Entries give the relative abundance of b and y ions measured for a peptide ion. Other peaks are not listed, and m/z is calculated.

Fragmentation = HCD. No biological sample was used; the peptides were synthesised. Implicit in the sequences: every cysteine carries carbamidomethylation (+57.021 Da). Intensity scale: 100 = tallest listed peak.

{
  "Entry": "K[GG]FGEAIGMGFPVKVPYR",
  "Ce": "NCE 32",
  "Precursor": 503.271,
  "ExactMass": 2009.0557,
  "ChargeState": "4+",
  "mass_to_charge": [175.12,331.70,381.24,390.21,429.76,435.24,447.24,503.30,531.81,534.30,576.28,597.33,625.84,647.31,662.40,682.38,760.40,761.47,817.42,858.52,1062.61],
  "h": [14,3,2,9,64,30,8,90,29,20,16,16,100,96,31,8,8,11,11,96,6],
  "assignment": ["y1","y5++","y6++","b2","y7++","y3","b3","y8++","y9++","y4","b4","y10++","y11++","b5","y5","y12++","b6","y6","b7","y7","y9"]
}

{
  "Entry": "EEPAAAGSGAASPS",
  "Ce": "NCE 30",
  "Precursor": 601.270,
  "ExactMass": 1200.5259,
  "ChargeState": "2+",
  "mass_to_charge": [203.10,259.09,290.13,427.18,498.22,569.26,626.28,633.28,713.31,770.33,841.37,912.41,999.44],
  "h": [100,4,14,1,4,6,2,2,2,3,5,4,8],
  "assignment": ["y2","b2","y3","b4","b5","b6","b7","y8","b8","b9","b10","b11","b12"]
}

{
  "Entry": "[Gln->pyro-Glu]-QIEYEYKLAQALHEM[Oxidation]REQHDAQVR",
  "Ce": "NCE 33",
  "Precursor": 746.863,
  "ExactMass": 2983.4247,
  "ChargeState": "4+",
  "mass_to_charge": [175.12,225.12,354.17,363.19,473.28,517.23,517.91,555.60,569.79,579.28,588.31,616.29,625.31,643.31,645.65,646.27,668.33,683.34,707.83,726.04,776.36,780.39,809.34,823.41,832.90,868.42,877.76,932.45,937.44,967.97,1024.51,1050.51,1121.55],
  "h": [42,50,88,6,100,34,21,6,17,6,20,14,7,33,16,27,27,31,35,22,88,33,8,12,25,28,14,26,17,37,25,16,14],
  "assignment": ["y1","b2","b3","y6++","y4","b4","y12+++","y13+++","y9++","y14+++","y5","b15+++","b10++","y10++","y16+++","b5","b16+++","y17+++","y11++","y18+++","y12++","y19+++","b6","y20+++","y13++","y14++","y21+++","y15++","b23+++","y16++","y17++","b8","b9"]
}

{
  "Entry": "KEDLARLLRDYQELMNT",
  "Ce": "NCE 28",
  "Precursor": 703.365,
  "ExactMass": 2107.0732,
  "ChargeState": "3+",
  "mass_to_charge": [120.07,234.11,365.15,605.85,751.41,815.93,872.47,925.98,937.99,990.50,995.01],
  "h": [26,21,5,12,6,38,61,4,100,19,32],
  "assignment": ["y1","y2","y3","b10++","b12++","b13++","b14++","y15++","b15++","y16++","b16++"]
}

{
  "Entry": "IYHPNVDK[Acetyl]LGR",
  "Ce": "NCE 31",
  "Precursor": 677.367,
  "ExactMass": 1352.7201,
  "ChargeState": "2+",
  "mass_to_charge": [175.12,232.14,277.15,414.21,470.76,515.33,539.29,620.83,630.36,729.43,843.47,940.52,1077.58],
  "h": [1,1,1,41,12,8,27,3,3,3,8,100,6],
  "assignment": ["y1","y2","b2","b3","y8++","y4","y9++","y10++","y5","y6","y7","y8","y9"]
}

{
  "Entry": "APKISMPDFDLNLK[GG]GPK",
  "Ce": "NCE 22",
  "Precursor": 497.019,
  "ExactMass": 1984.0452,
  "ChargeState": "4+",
  "mass_to_charge": [169.10,244.17,301.19,314.68,328.71,382.55,385.73,410.28,420.72,442.27,453.24,499.79,543.32,551.77,573.32,606.33,608.31,628.35,630.83,638.68,656.41,665.33,679.36,770.45,840.43,883.54,998.56,1145.63],
  "h": [2,3,21,11,2,1,1,1,5,5,52,4,11,5,11,3,2,32,10,8,5,3,100,4,2,2,1,1],
  "assignment": ["b2","y2","y3","b6++","y5++","y9+++","y6++","b4","b8++","y7++","y11+++","y8++","y4","b10++","y9++","y15+++","b11++","b6","y10++","y16+++","y5","b12++","y11++","y6","b8","y7","y8","y9"]
}

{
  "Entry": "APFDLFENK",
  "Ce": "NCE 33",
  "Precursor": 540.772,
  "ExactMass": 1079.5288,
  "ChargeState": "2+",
  "mass_to_charge": [147.11,169.10,261.16,316.17,390.20,431.19,505.25,537.27,544.28,650.35,691.34,765.38,820.39,912.45,1009.50],
  "h": [11,34,47,3,19,11,100,34,5,33,3,74,2,97,10],
  "assignment": ["y1","b2","y2","b3","y3","b4","y8++","y4","b5","y5","b6","y6","b7","y7","y8"]
}

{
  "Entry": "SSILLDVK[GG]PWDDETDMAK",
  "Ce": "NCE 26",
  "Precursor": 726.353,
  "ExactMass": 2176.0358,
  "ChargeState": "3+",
  "mass_to_charge": [147.11,175.07,288.16,349.19,401.24,514.32,565.27,604.25,627.35,629.35,725.32,728.42,774.85,809.33,832.37,888.91,924.36,945.45,970.56,1001.99,1110.44,1207.49,1449.63],
  "h": [5,5,25,3,22,7,5,50,3,6,48,4,12,8,31,49,12,35,8,9,10,100,4],
  "assignment": ["y1","b2","b3","y3","b4","b5","y5","y10++","b10++","b6","y11++","b7","y12++","y7","y13++","y14++","y8","y15++","b8","y16++","y9","y10","y11"]
}

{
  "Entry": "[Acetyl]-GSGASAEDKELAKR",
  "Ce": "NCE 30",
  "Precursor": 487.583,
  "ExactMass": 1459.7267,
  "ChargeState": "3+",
  "mass_to_charge": [175.12,187.07,244.09,244.17,303.21,315.13,372.74,374.25,402.16,430.25,487.34,494.77,530.29,573.81,609.33,616.38,637.84,681.35,744.47,859.50,974.41,988.54,1059.58],
  "h": [9,7,19,2,3,6,9,9,2,10,11,10,30,100,50,12,59,17,6,7,1,5,1],
  "assignment": ["y1","b2","b3","y4++","y2","b4","y6++","y3","b5","y7++","y4","y8++","y9++","y10++","y11++","y5","y12++","y13++","y6","y7","b10","y8","y9"]
}

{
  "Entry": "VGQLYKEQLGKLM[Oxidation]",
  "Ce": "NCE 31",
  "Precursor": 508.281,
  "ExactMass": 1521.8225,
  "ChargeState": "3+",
  "mass_to_charge": [157.10,166.05,279.14,285.16,289.17,398.24,407.23,409.72,464.25,473.75,481.77,561.30,563.30,577.34,619.84,683.87,705.40,712.38,818.44,834.44,946.50,962.53,1125.60,1238.68],
  "h": [21,18,24,32,2,4,7,1,54,3,34,2,61,25,53,13,9,100,2,20,3,9,5,2],
  "assignment": ["b2","y1","y2","b3","y5++","b4","y3","b7++","y4","b8++","y8++","b5","y9++","y5","y10++","y11++","y6","y12++","b7","y7","b8","y8","y9","y10"]
}